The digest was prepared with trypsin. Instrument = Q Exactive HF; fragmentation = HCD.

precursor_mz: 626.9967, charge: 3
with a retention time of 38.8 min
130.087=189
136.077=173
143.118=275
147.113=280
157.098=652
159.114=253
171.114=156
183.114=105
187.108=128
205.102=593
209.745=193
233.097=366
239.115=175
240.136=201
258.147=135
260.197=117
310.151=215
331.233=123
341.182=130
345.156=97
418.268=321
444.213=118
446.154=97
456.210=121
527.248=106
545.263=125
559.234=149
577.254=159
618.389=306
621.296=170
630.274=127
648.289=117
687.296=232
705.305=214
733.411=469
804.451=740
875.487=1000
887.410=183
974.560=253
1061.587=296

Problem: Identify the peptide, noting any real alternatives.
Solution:
- TMACGIAGLSVAADSLSAIK, 99%

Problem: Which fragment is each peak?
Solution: y9 = 875.487, y8 = 804.451, a2 = 205.102, y7 = 733.411, b2 = 233.097, y4 = 418.268, y6 = 618.389, y11 = 1061.587, y1 = 147.113, internal-GI-28 = 143.118, y10 = 974.560, internal-SV-28 = 159.114, b8-18 = 687.296, b8 = 705.305, internal-GLS-18 = 240.136, y1-17 = 130.087, b10-18 = 887.410, b6 = 577.254, internal-GI = 171.114, b6-18 = 559.234, internal-GLS = 258.147, internal-SV = 187.108, b7-18 = 630.274, y3 = 331.233, b7 = 648.289, y2 = 260.197, b5-18 = 446.154